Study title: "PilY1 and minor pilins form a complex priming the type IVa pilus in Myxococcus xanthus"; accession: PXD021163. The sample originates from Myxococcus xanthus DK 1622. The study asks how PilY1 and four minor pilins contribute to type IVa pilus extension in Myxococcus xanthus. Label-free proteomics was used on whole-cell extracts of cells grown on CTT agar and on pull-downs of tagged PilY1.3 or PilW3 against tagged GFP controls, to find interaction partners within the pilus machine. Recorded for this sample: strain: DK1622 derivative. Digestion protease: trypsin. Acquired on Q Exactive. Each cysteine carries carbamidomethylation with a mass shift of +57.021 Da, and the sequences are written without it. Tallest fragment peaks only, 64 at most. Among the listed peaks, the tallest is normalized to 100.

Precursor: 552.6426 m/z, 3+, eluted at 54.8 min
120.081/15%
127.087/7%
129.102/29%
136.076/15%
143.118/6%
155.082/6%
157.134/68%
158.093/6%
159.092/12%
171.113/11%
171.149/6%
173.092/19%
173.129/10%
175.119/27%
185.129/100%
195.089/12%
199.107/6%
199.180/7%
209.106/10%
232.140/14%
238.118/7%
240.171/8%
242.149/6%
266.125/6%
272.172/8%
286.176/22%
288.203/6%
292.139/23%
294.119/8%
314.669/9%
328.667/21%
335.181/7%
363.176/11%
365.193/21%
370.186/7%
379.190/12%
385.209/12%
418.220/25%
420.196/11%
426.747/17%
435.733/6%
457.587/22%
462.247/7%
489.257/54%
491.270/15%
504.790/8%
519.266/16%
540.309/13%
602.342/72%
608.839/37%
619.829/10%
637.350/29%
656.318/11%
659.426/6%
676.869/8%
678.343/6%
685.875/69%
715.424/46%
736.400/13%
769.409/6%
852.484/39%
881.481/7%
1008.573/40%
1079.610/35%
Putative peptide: LATPGHAGVHLLAWGR
Reliability: 99%
Modifications: none
Formula: C76H118N24O18
Calculated monoisotopic mass: 1654.9056 Da
Mass error: +0.2 ppm
Share of listed intensity explained: 78%
Protein match: N-succinylarginine dihydrolase (astB, Q1DDF6)
Position in protein: 180-195
Taxon: Myxococcus xanthus
Order taken from the database: L1-A2, G8-V9
Assignments: 127.087 (int(PG-CO)), 155.082 (int(PG)), 157.134 (a2), 158.093 (y1-NH3), 159.092 (imm. W), 171.113 (int(TP-CO)), 173.092 (int(AT)), 175.119 (y1), 185.129 (b2), 195.089 (int(GH)), 199.107 (int(TP)), 232.140 (y2), 266.125 (int(GHA)), 286.176 (b3), 292.139 (int(PGH)), 363.176 (int(PGHA)), 365.193 (int(HAGV)), 418.220 (y3), 420.196 (int(PGHAG)), 426.747 (y7^2), 457.587 (y13^3), 462.247 (b10-H2O^2), 489.257 (y4), 491.270 (y14^3), 504.790 (y9^2), 519.266 (int(PGHAGV)), 540.309 (y10^2), 602.342 (y5), 608.839 (y11^2), 637.350 (y12^2), 685.875 (y13^2), 715.424 (y6), 736.400 (y14^2), 852.484 (y7), 1008.573 (y9), 1079.610 (y10)